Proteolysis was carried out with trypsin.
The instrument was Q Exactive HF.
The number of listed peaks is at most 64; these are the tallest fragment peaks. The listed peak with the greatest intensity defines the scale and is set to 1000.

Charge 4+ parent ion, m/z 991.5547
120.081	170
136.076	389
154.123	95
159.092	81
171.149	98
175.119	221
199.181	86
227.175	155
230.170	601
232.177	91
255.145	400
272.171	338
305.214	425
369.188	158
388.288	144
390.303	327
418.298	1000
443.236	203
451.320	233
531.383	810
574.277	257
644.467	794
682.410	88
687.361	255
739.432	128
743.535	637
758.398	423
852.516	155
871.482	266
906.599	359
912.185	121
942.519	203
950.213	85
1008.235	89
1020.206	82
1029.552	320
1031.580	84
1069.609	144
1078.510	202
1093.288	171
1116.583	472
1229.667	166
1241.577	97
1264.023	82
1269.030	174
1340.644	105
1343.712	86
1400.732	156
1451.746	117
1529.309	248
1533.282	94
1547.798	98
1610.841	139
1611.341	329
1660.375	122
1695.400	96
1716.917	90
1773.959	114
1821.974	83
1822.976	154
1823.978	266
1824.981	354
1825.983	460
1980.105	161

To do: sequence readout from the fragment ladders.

With m/z 991.5547 and charge 4+, the precursor has a neutral mass of 3962.190 Da.

With water plus a proton (19.018) as the starting point, the y ladder from the C-terminus reads:
y1 175.119: +156.101 = R
y2 272.171: +97.052 = P
y4 443.236: +171.065 = possibly G + N
y5 574.277: +131.041 = M
y6 687.361: +113.084 = L/I
y7 758.398: +71.037 = A
y8 871.482: +113.084 = L/I
y9 942.519: +71.037 = A
y10 1029.552: +87.033 = S
y11 1116.583: +87.031 = S
y12 1229.667: +113.084 = L/I
y13 1343.712: +114.045 = N
y14 1400.732: +57.020 = G
y15 1547.798: +147.066 = F
y16 1980.105: +432.307 = K(+304.21)
Last y ion to whole peptide (MH+): 1983.09 = residues left unassigned

b series, reading in from the N-terminus, initial value a proton (1.007):
b1 418.298: +417.291 = L/I with the terminal +304.21
b2 531.383: +113.085 = L/I
b3 644.467: +113.084 = L/I
b4 743.535: +99.068 = V
b5 906.599: +163.064 = Y

b 906.599 plus y 1980.105 differs from the neutral mass plus two protons by 1077.50 = residues left unassigned

From these steps alone: (+304.21)-LLLVY{1077.50}K(+304.21)FGNLSSALALM{171.065}PR. Leu and Ile weigh the same, so both are written L.

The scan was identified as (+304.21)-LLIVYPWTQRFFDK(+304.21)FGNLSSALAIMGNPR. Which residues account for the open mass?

- PWTQRFFD: calculated 1077.503, observed 1077.50
- GN: calculated 171.064, observed 171.065
Total: 3962.189 Da calculated, 3962.190 Da from the precursor.

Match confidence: firm
Explained peaks: y1 at 175.12 | y2 at 272.17 | y4 at 443.24 | y5 at 574.28 | y6 at 687.36 | y7 at 758.40 | y8 at 871.48 | y9 at 942.52 | y10 at 1029.55 | y11 at 1116.58 | y12 at 1229.67 | y13 at 1343.71 | y14 at 1400.73 | y15 at 1547.80 | y16 at 1980.11 | y24++ at 1529.31 | y25++ at 1610.84 | y26++ at 1660.38 | y27++ at 1716.92 | b1 at 418.30 | b2 at 531.38 | b3 at 644.47 | b4 at 743.54 | b5 at 906.60 | b17+++ at 912.19 | b21+++ at 1031.58 | y2-NH3 at 255.15 | y3-NH3 at 369.19 | a1 at 390.30 | int. LI-CO at 199.18 | int. LI at 227.18 | Imm-F at 120.08 | Imm-Y at 136.08 | Imm-W at 159.09 | tag ion at 305.21 | y25++ isotope at 1611.34